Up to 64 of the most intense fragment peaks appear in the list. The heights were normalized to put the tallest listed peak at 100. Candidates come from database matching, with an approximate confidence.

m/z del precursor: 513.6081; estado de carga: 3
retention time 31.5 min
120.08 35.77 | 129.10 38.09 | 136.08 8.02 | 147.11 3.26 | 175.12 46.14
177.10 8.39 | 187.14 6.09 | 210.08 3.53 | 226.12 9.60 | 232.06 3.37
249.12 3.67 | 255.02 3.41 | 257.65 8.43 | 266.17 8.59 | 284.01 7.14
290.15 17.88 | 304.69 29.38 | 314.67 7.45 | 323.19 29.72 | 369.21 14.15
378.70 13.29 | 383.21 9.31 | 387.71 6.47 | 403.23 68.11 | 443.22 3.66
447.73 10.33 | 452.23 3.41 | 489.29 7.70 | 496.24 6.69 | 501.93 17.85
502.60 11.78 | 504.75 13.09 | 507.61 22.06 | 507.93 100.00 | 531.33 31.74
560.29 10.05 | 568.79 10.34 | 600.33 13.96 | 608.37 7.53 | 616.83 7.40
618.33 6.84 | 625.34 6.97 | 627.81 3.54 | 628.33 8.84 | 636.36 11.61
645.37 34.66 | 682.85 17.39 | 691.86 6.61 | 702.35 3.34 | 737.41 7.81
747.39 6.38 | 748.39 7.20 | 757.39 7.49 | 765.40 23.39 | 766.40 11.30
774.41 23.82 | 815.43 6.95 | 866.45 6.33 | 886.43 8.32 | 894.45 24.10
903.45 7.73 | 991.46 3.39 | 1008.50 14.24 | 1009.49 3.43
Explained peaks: y_1 175.12, y_2 290.15, y_3 403.23, y_4 531.33, y_4 2+ 266.17, y_5 645.37, y_5 2+ 323.19, y_6 774.41, y_6 2+ 387.71, y_7 903.45, y_7 2+ 452.23, y_10 2+ 627.81, y_11 2+ 691.86, b_4 489.29, b_5 636.36, b_6 765.40, b_6 2+ 383.21, b_7 894.45, b_7 2+ 447.73, b_8 1008.50, b_8 2+ 504.75, b_9 2+ 568.79, b_10 2+ 625.34, b_11 2+ 682.85, y_4-NH3 2+ 257.65, y_5-NH3 2+ 314.67, y_6-NH3 757.39, y_6-H2O 2+ 378.70, y_7-NH3 886.43, y_7-H2O 2+ 443.22, b_6-H2O 747.39, b_8-NH3 991.46, b_8-NH3 2+ 496.24, b_9-NH3 2+ 560.29, b_10-NH3 2+ 616.83, a_5 608.37, a_6 737.41, a_7 866.45, parent-H2O 3+ 507.61, parent-NH3 3+ 507.93, immonium F 120.08
Candidates: {"RKFGFEENKIDR": "confident"}
Modifications: none | Taxon: Homo sapiens | Precursor neutral mass: 1537.802 Da

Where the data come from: Organism(s): Homo sapiens. Proteins were digested with trypsin. Precursors were fragmented using HCD.